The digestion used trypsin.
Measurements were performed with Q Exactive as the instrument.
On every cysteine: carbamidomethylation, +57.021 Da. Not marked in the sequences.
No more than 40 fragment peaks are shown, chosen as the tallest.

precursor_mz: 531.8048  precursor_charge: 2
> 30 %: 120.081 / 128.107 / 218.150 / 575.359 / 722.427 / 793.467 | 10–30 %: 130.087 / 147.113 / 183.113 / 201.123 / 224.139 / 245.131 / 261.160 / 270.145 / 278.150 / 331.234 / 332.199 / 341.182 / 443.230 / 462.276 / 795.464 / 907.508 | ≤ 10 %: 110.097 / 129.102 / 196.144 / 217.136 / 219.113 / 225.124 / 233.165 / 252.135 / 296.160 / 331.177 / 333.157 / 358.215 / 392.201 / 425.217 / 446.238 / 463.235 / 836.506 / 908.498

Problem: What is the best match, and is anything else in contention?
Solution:
- (ac)-LNAFLMIAK (probable, 90%)

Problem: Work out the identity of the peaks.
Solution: imm(F) 120.08, a(1) 128.11, y(1)-H2O 129.10, y(1)-NH3 130.09, y(1) 147.11, y(2)-NH3 201.12, int(LM-CO) 217.14, y(2) 218.15, int(AF) 219.11, int(FL-CO) 233.17, int(LM) 245.13, b(2)-H2O 252.14, int(FL) 261.16, b(2) 270.15, y(3) 331.23, int(AFL) 332.20, int(NAF) 333.16, b(3) 341.18, int(LMI) 358.22, int(FLM) 392.20, int(NAFL) 446.24, y(4) 462.28, int(AFLM) 463.24, y(5) 575.36, y(6) 722.43, y(7) 793.47, y(8) 907.51